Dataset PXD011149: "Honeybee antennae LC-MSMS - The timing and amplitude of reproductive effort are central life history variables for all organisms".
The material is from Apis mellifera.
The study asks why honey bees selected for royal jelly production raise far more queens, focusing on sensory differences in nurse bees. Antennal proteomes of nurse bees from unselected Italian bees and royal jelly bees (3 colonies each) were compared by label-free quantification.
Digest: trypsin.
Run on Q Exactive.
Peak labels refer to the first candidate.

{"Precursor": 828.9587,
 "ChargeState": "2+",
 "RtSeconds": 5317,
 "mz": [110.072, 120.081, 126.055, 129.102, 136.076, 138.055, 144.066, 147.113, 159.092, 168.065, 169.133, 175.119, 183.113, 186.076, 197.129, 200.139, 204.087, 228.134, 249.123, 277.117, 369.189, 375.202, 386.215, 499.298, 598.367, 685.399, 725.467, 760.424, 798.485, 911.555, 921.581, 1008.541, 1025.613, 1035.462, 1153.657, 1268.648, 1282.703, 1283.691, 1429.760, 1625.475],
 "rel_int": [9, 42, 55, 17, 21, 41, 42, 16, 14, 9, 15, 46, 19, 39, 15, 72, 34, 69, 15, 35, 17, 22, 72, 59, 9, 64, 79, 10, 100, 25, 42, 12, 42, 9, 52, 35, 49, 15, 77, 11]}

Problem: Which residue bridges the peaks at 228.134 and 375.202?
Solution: Gap of 147.068 observed, consistent with residue mass 147.068 for phenylalanine (F).

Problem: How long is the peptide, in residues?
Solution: The peptide is 14 residues long.

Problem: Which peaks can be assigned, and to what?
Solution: 175.119 y(1); 386.215 y(3); 499.298 y(4); 598.367 y(5); 685.399 y(6); 798.485 y(7); 1025.613 y(9); 1153.657 y(10); 1282.703 y(11); 228.134 b(2); 375.202 b(3); 369.189 y(3)-17; 200.139 a(2); 249.123 internal FE-28; 277.117 internal FE; 120.081 immonium F

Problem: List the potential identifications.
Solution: NIFEQNILSVLPNR (0.99)

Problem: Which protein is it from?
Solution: Alpha-tocopherol transfer protein isoform X1 (408361, A0A7M7GTT6), residues 154 to 167.

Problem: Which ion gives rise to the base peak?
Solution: The ion observed at m/z 798.485 is y(7). It represents the last 7 residues (LSVLPNR), charge 1+.

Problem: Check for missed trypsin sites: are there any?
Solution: No.

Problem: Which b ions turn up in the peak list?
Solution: b2 and b3.